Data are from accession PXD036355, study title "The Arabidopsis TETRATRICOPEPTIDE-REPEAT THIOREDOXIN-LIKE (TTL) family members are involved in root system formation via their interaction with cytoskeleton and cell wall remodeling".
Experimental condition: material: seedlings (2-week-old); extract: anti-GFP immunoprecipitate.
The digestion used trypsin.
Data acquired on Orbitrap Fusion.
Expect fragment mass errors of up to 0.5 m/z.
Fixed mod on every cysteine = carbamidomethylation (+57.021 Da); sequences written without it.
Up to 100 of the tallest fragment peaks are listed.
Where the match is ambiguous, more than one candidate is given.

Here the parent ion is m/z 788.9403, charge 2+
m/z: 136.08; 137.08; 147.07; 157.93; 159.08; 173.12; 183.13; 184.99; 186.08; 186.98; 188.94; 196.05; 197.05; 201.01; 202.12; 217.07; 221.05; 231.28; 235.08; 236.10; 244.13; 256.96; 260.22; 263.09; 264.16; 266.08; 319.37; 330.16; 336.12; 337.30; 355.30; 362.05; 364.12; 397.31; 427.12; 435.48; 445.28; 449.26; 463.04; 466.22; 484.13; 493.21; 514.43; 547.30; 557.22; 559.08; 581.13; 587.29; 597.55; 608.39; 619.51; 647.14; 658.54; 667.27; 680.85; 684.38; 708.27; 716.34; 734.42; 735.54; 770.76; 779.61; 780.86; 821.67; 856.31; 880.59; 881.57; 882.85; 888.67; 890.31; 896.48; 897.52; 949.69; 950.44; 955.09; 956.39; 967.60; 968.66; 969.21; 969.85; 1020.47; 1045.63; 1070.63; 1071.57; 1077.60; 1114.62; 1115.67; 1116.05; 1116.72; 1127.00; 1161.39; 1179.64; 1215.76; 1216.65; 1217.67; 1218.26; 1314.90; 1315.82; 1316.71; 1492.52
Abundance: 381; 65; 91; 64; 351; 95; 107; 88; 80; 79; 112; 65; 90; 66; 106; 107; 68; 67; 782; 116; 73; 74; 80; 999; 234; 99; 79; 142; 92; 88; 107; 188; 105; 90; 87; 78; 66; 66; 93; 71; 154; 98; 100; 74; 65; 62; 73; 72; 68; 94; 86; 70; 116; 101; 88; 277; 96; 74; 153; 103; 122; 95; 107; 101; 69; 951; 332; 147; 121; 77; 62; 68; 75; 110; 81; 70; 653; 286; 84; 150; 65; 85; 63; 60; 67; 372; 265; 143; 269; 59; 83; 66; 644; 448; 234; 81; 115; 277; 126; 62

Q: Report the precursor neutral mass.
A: 1575.866 Da, which is the difference m/z − 1.00728 multiplied by 2.

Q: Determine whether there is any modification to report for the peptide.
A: No modification to report.

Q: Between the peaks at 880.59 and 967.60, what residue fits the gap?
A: The spacing comes out at 87.01. That corresponds to serine (S), residue mass 87.03.

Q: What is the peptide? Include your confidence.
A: VYVTFSPVSISHIK
Conf.: high, 99%

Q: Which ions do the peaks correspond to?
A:
* 136.08 = Imm-Y
* 147.07 = y1
* 235.08 = a2
* 260.22 = y2
* 263.09 = b2
* 362.05 = b3
* 397.31 = y3
* 445.28 = b4-H2O
* 463.04 = b4
* 466.22 = y4-H2O
* 484.13 = y4
* 597.55 = y5
* 608.39 = y11^2+
* 667.27 = y6-NH3
* 684.38 = y6
* 880.59 = y8
* 881.57 = y8 iso1
* 949.69 = y9-H2O
* 950.44 = y9-NH3
* 967.60 = y9
* 968.66 = y9 iso1
* 1114.62 = y10
* 1115.67 = y10 iso1
* 1215.76 = y11
* 1216.65 = y11 iso1
* 1314.90 = y12

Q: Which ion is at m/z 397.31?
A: Peak m/z 397.31 -> y3: the last 3 residues (HIK), charge 1+.

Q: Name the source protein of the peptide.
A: Jacalin-related lectin 20 (JAL20, O80998), residues 172 to 185; it is shared, with other genes numbering 2.

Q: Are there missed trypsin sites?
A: No missed cleavages.